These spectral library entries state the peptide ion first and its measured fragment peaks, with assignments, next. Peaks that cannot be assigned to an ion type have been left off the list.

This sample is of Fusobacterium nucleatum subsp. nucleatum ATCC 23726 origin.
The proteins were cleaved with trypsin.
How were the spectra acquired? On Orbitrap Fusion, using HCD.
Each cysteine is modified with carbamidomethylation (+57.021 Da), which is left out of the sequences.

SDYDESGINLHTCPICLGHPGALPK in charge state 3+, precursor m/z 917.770
```
175.072	21 "a2"
203.067	40 "b2"
226.119	28 "internal PGA"
226.156	14 "y2-H2O"
244.166	66 "y2"
339.204	24 "internal PGAL"
366.131	11 "b3"
408.142	11 "internal YDE"
481.158	19 "b4"
582.363	100 "y6"
678.343	10 "internal PICLGH"
719.422	10 "y7"
776.445	21 "y8"
829.423	12 "y15++"
889.529	16 "y9"
1049.559	26 "y10"
1071.555	10 "y20++"
1259.698	34 "y12"
1419.727	19 "y13"
1520.776	19 "y14"
1657.831	10 "y15"
```
Confidence: secure, 99%

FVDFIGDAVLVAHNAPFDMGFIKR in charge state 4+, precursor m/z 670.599
```
175.119	16 "y1"
185.165	6 "internal VL-CO"
209.103	11 "internal AH"
213.160	7 "internal VL"
215.103	6 "internal VD"
219.149	100 "a2"
233.165	18 "internal FI-CO"
235.108	73 "internal DF-CO"
244.093	23 "internal GDA"
247.144	29 "b2"
252.109	9 "internal HN"
261.160	5 "internal FI"
263.103	37 "internal DF"
284.198	7 "internal AVL"
286.140	15 "internal IGD"
323.147	15 "internal AHN"
343.162	17 "internal GDAV"
357.178	7 "internal IGDA"
360.156	7 "internal PFD"
362.172	47 "b3"
376.187	6 "internal DFI"
376.219	5 "y6++"
394.184	11 "internal AHNA"
416.299	8 "y3"
555.793	7 "y9++"
563.367	5 "y4"
620.389	23 "y5"
716.863	16 "y12++"
751.430	52 "y6"
752.377	7 "y13++"
801.916	8 "y14++"
858.458	17 "y15++"
866.457	15 "y7"
907.992	6 "y16++"
943.510	8 "y17++"
1013.525	11 "y8"
1029.535	25 "y19++"
1086.075	7 "y20++"
1110.578	65 "y9"
1181.615	28 "y10"
1278.635	6 "y11-NH3"
1295.658	36 "y11"
1432.719	19 "y12"
1503.755	23 "y13"
1602.823	6 "y14"
```
Confidence: secure, 99%

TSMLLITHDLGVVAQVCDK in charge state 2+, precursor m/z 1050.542
```
187.144	18 "internal IT-CO"
189.087	16 "b2"
197.129	24 "internal IT-H2O"
199.181	29 "internal LL-CO"
215.139	21 "internal IT"
227.176	30 "internal LL"
239.114	15 "internal TH"
245.132	14 "internal ML"
253.094	25 "internal HD"
262.140	30 "y2"
299.172	17 "internal VAQ"
302.118	81 "b3-H2O"
320.128	66 "b3"
332.165	20 "internal SML"
354.142	19 "internal THD"
358.216	14 "internal MLL"
405.218	30 "a4"
415.202	19 "b4-H2O"
422.171	100 "y3"
433.212	79 "b4"
445.248	14 "internal SMLL"
467.226	18 "internal ITHD"
518.302	14 "a5"
521.240	53 "y4"
528.286	30 "b5-H2O"
546.297	38 "b5"
632.274	23 "y5-NH3"
649.297	20 "y5"
720.336	57 "y6"
819.405	48 "y7"
975.494	34 "y9"
1012.515	22 "b9"
1088.575	23 "y10"
1125.601	16 "b10"
1182.620	44 "b11"
1203.604	28 "y11"
1281.690	42 "b12"
1340.665	34 "y12"
1380.755	16 "b13"
1441.710	41 "y13"
1554.800	22 "y14"
```
Confidence: secure, 99%

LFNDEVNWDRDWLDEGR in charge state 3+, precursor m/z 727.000
```
158.093	8 "y1-NH3"
175.119	17 "y1"
201.124	25 "internal EV-CO"
202.083	8 "internal ND-CO"
229.118	9 "internal EV"
230.078	35 "internal ND"
232.141	38 "y2"
233.165	85 "a2"
245.077	18 "internal DE"
261.160	22 "b2"
359.121	30 "internal NDE"
361.184	80 "y3"
476.211	13 "y4"
523.756	26 "y8++"
589.295	8 "y5"
674.308	11 "y10++"
731.331	26 "y11++"
775.375	35 "y6"
780.865	31 "y12++"
836.389	10 "y13-H2O++"
845.386	46 "y13++"
890.403	9 "y7"
902.900	26 "y14++"
951.408	27 "y15-NH3++"
959.921	100 "y15++"
1024.942	10 "y16-NH3++"
1033.455	38 "y16++"
1330.583	11 "y10-NH3"
1444.623	15 "y11-NH3"
```
Confidence: secure, 99%

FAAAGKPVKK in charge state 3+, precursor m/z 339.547
```
101.107	1 "immonium K"
115.087	15 "internal AA-CO"
120.081	100 "immonium F"
129.102	65 "y1-H2O"
130.086	10 "y1-NH3"
143.082	10 "internal AA"
147.113	10 "y1"
169.134	9 "internal PV-CO"
186.124	15 "internal GK"
191.118	13 "a2"
197.129	8 "internal PV"
214.120	1 "internal AAA"
219.113	5 "b2"
228.171	3 "internal VK"
257.161	2 "internal AGK"
257.198	3 "y2-H2O"
258.181	1 "y2-NH3"
275.208	10 "y2"
290.151	1 "b3"
325.224	10 "internal KPV"
354.214	1 "internal AGKP"
364.244	1 "y7++"
374.276	2 "y3"
453.319	2 "y4-H2O"
471.329	14 "y4"
656.445	3 "y6"
727.483	3 "y7"
```
Confidence: secure, 99%

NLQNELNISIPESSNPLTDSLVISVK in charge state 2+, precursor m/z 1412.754
```
200.139	38 "a2"
201.124	19 "internal IS"
212.103	26 "internal NP"
226.083	21 "internal NE-H2O"
228.134	49 "b2"
243.109	26 "internal QN"
244.093	35 "internal NE"
246.181	24 "y2"
333.214	35 "y3"
356.193	46 "b3"
357.178	32 "internal NEL"
372.152	31 "internal QNE"
427.219	22 "internal SIPE"
446.298	33 "y4"
453.211	20 "b4-NH3"
470.234	20 "b4"
471.221	18 "internal NELN"
485.236	20 "internal LQNE"
515.212	19 "internal PESSN"
545.366	23 "y5"
582.253	33 "b5-NH3"
599.279	78 "b5"
695.339	49 "b6-NH3"
712.363	24 "b6"
745.483	38 "y7"
809.382	31 "b7-NH3"
826.403	26 "b7"
922.464	34 "b8-NH3"
939.491	36 "b8"
1009.504	17 "b9-NH3"
1171.691	37 "y11"
1685.897	100 "y16"
```
Confidence: secure, 99%